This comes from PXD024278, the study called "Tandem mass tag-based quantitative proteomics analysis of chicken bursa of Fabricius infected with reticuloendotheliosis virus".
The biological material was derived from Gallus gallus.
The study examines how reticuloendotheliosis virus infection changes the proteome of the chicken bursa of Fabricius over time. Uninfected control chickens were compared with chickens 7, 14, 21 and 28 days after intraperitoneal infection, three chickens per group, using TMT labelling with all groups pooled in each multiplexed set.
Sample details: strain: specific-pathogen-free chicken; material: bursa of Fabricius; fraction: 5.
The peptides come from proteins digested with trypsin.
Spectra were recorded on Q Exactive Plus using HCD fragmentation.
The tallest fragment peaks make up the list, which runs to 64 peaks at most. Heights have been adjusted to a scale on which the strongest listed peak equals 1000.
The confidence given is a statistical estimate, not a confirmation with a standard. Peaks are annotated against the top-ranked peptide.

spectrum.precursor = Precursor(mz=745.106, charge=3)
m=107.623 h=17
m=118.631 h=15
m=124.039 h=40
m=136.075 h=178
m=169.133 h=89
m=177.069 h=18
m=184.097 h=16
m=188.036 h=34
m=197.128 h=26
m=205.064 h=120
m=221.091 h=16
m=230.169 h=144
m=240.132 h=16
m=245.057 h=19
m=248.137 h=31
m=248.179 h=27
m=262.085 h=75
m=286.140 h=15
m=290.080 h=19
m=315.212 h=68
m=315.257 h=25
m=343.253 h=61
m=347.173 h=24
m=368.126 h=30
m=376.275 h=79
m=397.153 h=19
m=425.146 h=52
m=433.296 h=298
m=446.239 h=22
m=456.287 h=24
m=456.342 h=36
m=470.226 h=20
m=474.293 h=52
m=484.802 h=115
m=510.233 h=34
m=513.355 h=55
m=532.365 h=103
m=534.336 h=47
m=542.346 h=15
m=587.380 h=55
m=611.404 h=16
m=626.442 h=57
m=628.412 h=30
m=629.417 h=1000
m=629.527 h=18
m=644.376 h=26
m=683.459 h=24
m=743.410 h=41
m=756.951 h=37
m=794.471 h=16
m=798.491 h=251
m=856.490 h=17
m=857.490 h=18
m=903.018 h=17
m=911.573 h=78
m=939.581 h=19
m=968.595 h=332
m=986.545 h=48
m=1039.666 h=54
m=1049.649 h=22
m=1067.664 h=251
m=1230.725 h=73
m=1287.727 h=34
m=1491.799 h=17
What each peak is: 376.275 [y1 +K[TMT6plex]] | 433.296 [y2 +G] | 532.365 [y3 +V] | 629.417 [y4 +P] | 315.212 [y4^2] | 343.253 [b1 +[TMT6plex]-I] | 513.355 [b3 +LG] | 626.442 [b4 +L] | 683.459 [b5 +G] | 798.491 [b6 +D] | 911.573 [b7 +L] | 968.595 [b8 +G] | 1067.664 [b9 +V] | 1230.725 [b10 +Y] | 1491.799 [b13 +GM[Oxidation]G] | 611.404 [y4-H2O] | 939.581 [y8-CH4SO] | 986.545 [y8-NH3] | 1049.649 [b9-H2O] | 315.257 [a1] | 1039.666 [a9] | 169.133 [internal-PV-CO] | 177.069 [internal-GM[Oxidation]-CO] | 197.128 [internal-PV] | 205.064 [internal-GM[Oxidation]] | 221.091 [internal-YG] | 262.085 [internal-GM[Oxidation]G] | 286.140 [internal-LGD] | 368.126 [internal-YGM[Oxidation]] | 425.146 [internal-YGM[Oxidation]G] | 136.075 [immonium Y] | 230.169 [whole tag]
Candidate: [TMT6plex]-ILGLGDLGVYGM[Oxidation]GIPVGK[TMT6plex], probability 99%
Calculated mass: 2232.2958 Da
Bond coverage: 14 of 17
Order taken from the database: L2-G3, G11-G13